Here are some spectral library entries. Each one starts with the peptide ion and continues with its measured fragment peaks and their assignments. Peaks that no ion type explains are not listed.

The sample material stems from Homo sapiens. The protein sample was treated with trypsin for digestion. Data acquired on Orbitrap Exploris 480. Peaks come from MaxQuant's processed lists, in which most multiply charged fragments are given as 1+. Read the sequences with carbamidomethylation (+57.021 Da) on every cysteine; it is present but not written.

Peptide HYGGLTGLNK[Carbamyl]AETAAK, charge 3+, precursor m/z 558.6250
200.141 97 y2-H2O
218.151 139 y2
289.188 136 y3
301.131 255 b2
390.237 228 y4
415.173 118 b4
519.280 481 y5
542.783 103 b10++
590.317 999 y6
611.292 186 b6-H2O
629.307 130 b6
658.335 120 a7
668.318 642 b7-H2O
686.330 986 b7
744.392 286 y7-NH3
761.421 113 y7
771.417 157 a8
799.415 473 b8
858.436 498 y8-NH3
875.464 428 y8
913.456 249 b9
1067.535 187 b10-NH3
Reliability: 0.90